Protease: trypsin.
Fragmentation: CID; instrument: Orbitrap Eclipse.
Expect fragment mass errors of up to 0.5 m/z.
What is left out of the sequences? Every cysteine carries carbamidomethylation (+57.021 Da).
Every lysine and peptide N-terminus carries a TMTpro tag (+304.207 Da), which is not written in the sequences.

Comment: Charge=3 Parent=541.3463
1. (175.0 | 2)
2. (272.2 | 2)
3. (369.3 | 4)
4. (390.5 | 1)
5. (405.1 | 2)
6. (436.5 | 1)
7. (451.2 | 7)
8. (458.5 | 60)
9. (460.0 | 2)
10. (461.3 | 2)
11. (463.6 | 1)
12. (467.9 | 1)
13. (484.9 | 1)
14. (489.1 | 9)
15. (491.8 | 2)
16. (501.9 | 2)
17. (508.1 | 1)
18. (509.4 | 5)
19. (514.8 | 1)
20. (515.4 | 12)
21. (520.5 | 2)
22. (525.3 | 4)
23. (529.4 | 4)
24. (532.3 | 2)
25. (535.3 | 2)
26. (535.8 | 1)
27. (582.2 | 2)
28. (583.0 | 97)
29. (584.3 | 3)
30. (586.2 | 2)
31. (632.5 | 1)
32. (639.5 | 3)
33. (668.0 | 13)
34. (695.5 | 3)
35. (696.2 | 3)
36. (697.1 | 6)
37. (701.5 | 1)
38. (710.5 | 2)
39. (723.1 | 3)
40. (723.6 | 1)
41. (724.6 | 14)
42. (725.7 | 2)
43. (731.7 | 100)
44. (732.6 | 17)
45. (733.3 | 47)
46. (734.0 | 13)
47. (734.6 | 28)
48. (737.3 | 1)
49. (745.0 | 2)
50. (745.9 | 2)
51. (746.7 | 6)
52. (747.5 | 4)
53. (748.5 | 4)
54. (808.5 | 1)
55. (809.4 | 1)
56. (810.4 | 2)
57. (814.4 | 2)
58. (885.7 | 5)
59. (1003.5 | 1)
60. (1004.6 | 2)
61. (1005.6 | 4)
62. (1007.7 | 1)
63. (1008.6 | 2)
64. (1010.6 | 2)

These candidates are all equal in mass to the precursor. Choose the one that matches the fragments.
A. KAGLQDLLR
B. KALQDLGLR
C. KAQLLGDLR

Best fit: B
b and y ions with a match: 9 for A, 15 for B and 12 for C.

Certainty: confident
Ions assigned: y4+ at 458.5 | y8+ at 885.7 | b1++ at 369.3 | b4++ at 525.3 | b5++ at 583.0 | b6++ at 639.5 | b7++ at 668.0 | b8++ at 724.6